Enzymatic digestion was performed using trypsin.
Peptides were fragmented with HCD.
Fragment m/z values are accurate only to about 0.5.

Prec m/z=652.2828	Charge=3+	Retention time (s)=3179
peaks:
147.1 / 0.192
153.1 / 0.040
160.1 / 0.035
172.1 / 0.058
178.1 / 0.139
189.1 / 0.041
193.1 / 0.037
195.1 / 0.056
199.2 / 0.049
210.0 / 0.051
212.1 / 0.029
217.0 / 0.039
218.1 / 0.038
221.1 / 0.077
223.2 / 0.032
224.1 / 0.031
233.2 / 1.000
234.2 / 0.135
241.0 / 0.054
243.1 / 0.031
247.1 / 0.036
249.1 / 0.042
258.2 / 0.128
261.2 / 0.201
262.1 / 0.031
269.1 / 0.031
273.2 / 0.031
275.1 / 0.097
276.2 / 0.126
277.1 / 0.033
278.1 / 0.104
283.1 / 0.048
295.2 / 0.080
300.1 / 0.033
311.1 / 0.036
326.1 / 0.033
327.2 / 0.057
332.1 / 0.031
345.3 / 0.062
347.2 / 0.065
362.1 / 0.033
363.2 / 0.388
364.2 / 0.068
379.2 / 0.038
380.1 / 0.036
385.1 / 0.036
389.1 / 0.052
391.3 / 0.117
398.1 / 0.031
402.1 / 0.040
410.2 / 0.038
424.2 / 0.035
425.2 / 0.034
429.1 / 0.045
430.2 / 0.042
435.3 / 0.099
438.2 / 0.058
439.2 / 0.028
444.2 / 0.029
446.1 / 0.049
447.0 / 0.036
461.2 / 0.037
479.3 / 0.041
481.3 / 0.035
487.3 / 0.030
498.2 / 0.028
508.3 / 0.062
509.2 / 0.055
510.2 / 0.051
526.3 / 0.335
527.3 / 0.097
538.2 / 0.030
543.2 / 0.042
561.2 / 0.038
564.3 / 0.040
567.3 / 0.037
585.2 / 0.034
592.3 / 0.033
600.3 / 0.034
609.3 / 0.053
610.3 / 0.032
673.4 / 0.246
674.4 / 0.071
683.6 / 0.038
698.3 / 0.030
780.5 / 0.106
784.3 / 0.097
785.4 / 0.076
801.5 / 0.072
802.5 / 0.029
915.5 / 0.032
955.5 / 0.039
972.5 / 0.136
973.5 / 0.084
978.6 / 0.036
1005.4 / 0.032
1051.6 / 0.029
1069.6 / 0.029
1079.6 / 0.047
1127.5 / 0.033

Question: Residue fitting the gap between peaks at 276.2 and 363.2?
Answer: The match is serine (S): gap 87.0, residue mass 87.0.

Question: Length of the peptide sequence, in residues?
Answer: The peptide is 17 residues long.

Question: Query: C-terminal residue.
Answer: Lysine, written K.

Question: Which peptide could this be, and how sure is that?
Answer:
- FIYGGC(cam)NGNGNQFYSEK 99%

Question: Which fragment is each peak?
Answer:
- a2, 233.2
- y3, 363.2
- y4, 526.3
- y5, 673.4
- b2, 261.2
- y1, 147.1
- y8, 972.5
- y2-H2O, 258.2
- y2, 276.2
- b8²⁺, 435.3
- y4 iso1, 527.3
- y6-NH3 or a7, 784.3
- y8 iso1, 973.5
- y6, 801.5
- y5 iso1, 674.4
- y3 iso1, 364.2
- b4, 481.3
- y7, 915.5
- b6, 698.3
- y6 iso1, 802.5

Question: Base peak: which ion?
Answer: What appears at m/z 233.2 is a2, namely the first 2 residues (FI), charge 1+, minus CO.

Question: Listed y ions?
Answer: y1, y2, y3, y4, y5, y6, y7 and y8.